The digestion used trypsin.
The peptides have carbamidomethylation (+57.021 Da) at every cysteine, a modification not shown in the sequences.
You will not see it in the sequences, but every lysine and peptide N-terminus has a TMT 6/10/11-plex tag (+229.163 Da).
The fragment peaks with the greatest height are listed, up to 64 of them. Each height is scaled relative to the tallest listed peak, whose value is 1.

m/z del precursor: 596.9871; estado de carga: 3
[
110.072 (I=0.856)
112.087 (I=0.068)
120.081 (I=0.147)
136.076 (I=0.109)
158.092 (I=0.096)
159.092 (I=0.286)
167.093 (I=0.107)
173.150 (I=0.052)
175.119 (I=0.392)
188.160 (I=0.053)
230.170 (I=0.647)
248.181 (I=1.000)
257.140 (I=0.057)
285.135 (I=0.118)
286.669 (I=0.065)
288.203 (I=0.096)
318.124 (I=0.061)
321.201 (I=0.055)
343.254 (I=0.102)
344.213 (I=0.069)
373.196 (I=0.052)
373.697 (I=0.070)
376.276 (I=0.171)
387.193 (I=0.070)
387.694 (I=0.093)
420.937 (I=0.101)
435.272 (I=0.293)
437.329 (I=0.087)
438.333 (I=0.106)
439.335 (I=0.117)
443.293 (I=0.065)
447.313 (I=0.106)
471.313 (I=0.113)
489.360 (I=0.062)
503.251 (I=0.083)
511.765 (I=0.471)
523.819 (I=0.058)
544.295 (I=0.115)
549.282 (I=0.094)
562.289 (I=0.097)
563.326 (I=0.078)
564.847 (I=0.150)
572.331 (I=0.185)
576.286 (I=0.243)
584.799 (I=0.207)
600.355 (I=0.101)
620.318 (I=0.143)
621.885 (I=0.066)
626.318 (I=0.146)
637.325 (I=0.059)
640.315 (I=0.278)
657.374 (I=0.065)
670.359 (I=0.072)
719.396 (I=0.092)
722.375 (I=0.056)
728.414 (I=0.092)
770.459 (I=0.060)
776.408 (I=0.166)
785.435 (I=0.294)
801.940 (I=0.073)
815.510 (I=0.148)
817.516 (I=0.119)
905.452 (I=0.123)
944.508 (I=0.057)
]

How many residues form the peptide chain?
Its length is 14 residues.

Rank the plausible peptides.
LQEQGVEGVATLCR
Probability correct: 0.99
Next best: none found

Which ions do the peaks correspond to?
230.170  cleaved tag
175.119  y1
785.435  b5
776.408  y7
620.318  y5
905.452  y8
471.313  b2
343.254  b1
600.355  b3
158.092  y1-NH3
549.282  y4
728.414  b4
112.087  imm R-NH3
318.124  y2-NH3